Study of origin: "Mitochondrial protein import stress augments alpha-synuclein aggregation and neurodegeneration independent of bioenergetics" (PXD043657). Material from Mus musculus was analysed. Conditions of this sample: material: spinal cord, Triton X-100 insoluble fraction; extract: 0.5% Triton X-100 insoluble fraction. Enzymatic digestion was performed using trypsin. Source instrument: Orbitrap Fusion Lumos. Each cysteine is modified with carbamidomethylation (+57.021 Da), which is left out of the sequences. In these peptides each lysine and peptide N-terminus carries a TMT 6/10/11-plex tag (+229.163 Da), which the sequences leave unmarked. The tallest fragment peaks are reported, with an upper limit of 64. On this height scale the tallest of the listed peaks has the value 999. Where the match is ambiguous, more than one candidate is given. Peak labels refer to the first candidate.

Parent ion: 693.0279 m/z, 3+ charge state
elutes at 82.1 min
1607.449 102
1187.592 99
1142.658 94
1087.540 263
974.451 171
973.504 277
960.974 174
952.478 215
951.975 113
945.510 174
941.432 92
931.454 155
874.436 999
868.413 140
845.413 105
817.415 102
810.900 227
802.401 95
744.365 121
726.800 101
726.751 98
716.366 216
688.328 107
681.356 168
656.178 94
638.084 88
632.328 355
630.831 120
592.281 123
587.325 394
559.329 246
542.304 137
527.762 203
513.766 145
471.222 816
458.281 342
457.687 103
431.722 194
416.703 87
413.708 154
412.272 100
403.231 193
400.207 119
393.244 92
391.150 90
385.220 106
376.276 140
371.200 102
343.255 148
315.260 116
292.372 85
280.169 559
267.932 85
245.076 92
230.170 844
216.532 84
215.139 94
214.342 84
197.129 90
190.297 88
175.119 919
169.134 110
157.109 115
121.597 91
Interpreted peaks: y1 +R 175.119, y3 +LD 403.231, y4 +R 559.329, y4²⁺ 280.169, y7²⁺ +TSD 431.722, y11²⁺ 630.831, y12²⁺ +T 681.356, b1 +I 343.255, b2 +D 458.281, b3 +E 587.325, b4 +E 716.366, b5 +T 817.415, b6 +G 874.436, b7 +V 973.504, b15²⁺ 951.975, y1-H2O 157.109, y3-H2O 385.220, y4-NH3 542.304, y6-NH3 744.365, y7-NH3 845.413, y8-NH3 974.451, y9-NH3 1087.540, a1 315.260, a7 945.510, int. DE 245.076, intact tag 230.170, b15²⁺+i 952.478
Interpretation: IDEETGVIETSDRLDR
Chance of being right: 0.99
Next best: none
Mods: only the fixed ones; Chemical formula: C83[13C]4H146N23[15N]O34; Calculated mass: 2076.0538 Da; Cleavages seen: 11 of 15; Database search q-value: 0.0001; Protein match: FAT atypical cadherin 1 (Fat1, A0A1L1SQU7); Position in protein: 1085-1100; Species: Mus musculus